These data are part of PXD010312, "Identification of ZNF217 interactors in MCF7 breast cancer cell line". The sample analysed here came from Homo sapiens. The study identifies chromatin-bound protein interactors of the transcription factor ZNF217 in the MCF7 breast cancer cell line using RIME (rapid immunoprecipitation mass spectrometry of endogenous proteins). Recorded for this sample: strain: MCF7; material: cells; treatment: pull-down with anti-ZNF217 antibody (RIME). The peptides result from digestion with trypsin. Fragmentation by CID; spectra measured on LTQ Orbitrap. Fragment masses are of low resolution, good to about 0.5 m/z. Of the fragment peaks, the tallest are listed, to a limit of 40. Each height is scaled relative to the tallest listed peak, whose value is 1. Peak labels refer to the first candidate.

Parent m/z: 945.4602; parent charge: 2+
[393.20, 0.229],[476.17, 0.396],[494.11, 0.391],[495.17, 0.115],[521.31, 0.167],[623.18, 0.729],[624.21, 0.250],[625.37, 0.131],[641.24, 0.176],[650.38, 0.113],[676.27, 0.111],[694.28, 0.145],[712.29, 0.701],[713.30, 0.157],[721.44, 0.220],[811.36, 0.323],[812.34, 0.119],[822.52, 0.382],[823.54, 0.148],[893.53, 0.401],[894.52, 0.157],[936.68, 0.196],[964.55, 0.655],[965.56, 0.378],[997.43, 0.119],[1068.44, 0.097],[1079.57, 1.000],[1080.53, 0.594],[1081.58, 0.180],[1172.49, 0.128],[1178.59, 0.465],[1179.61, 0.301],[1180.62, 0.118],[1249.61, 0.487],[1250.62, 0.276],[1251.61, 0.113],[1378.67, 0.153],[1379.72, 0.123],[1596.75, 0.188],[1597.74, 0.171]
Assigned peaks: 393.20 is y3 or b4-H2O, 494.11 is b5-H2O, 495.17 is b5-H2O M+1, 521.31 is y4, 623.18 is b6-H2O, 624.21 is b6-H2O M+1, 641.24 is b6, 650.38 is y5, 694.28 is b7-H2O, 712.29 is b7, 713.30 is b7 M+1, 721.44 is y6, 811.36 is b8, 812.34 is b8 M+1, 822.52 is y7, 823.54 is y7 M+1, 893.53 is y8, 894.52 is y8 M+1, 936.68 is prec-H2O²⁺, 964.55 is y9, 965.56 is y9 M+1, 997.43 is b10, 1068.44 is b11, 1079.57 is y10, 1080.53 is y10 M+1, 1178.59 is y11, 1179.61 is y11 M+1, 1249.61 is y12, 1250.62 is y12 M+1, 1378.67 is y13, 1379.72 is y13 M+1, 1596.75 is b16, 1597.74 is b16 M+1
Suggested sequence: GETTTEAVDAATAEKVFK + a sodium ion in place of a proton (+21.982 Da) (site open)
Estimated probability: 90%
Next best: none found
Protein match: Immunoglobulin G-binding protein G (spg, P06654)
Organism: Streptococcus sp.
Precursor neutral mass: 1888.906 Da